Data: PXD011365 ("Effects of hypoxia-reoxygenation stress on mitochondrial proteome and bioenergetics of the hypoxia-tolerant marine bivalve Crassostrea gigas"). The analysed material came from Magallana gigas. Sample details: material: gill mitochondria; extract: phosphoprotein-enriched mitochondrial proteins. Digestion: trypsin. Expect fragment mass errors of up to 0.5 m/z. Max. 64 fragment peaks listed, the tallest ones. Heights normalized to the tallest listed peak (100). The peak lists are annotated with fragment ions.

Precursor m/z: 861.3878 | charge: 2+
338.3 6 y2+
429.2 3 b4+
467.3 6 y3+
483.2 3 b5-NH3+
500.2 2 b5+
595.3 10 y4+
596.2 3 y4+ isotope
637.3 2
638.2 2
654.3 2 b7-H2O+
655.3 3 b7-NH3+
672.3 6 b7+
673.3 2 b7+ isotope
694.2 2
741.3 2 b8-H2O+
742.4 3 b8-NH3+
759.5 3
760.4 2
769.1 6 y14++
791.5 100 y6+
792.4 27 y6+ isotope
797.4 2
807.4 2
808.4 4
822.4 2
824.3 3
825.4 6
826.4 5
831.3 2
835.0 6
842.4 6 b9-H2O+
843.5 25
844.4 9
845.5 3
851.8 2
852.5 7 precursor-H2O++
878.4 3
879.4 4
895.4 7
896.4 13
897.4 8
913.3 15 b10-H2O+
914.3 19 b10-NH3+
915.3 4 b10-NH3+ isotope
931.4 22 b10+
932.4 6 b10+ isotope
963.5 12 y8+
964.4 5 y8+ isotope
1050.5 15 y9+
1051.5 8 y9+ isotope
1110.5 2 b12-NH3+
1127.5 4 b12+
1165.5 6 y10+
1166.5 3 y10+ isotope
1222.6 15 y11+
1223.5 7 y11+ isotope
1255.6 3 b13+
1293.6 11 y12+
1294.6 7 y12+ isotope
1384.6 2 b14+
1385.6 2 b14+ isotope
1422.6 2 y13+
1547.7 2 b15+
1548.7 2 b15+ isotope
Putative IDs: {"ANNEAGDSTAPVQEYR": "99%"}
Elemental formula: C70H108N22O29 | Calculated mass: 1720.7653 Da | Cleavages seen: 12 of 15 | Measured neutral mass: 1720.761 Da